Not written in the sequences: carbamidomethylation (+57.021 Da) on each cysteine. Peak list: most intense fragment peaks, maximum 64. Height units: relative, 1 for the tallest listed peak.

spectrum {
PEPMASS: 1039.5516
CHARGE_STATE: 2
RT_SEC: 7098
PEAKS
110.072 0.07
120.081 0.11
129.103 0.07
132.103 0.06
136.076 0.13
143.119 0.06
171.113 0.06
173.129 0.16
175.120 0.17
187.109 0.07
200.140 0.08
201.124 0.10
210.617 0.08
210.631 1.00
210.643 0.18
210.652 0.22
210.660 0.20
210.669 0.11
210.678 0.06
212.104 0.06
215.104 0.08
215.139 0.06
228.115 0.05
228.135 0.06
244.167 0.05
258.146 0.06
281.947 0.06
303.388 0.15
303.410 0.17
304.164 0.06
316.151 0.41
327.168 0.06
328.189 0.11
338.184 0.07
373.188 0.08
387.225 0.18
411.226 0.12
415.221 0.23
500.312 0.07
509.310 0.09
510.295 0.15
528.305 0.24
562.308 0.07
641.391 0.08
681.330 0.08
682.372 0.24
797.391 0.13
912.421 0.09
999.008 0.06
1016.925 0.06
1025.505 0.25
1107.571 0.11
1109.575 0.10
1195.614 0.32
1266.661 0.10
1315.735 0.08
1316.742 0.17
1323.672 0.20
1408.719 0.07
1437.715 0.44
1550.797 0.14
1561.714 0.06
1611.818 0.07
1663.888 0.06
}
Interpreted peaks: 175.120 is y1 +R, 304.164 is y2 +E, 682.372 is y5 +HQI, 797.391 is y6 +D, 912.421 is y7 +D, 1025.505 is y8 +L, 1195.614 is y10 +GI, 1266.661 is y11 +A, 1323.672 is y12 +G, 1437.715 is y13 +N, 1550.797 is y14 +I, 1663.888 is y15 +L, 201.124 is b2 +TV, 316.151 is b3 +D, 415.221 is b4 +V, 528.305 is b5 +L, 641.391 is b6 +I, 510.295 is b5-H2O, 173.129 is a2, 387.225 is a4, 500.312 is a5, 143.119 is internal GI-CO, 171.113 is internal GI, 187.109 is internal VD-CO, 200.140 is internal IN-CO, 215.104 is internal VD, 228.135 is internal IN, 328.189 is internal DVL, 110.072 is imm(H)
Possible peptides: {"TVDVLINGAGILDDHQIER": "99%"}
Modifications: none
Elemental formula: C89H148N26O31
Bond coverage: 14 of 18
Observed mass: 2077.089 Da
Stretches of unproven order: T1-V2, G10-I11, H15-I17

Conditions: The sample material stems from Drosophila melanogaster. Enzyme used for proteolysis: trypsin. Fragmentation by HCD.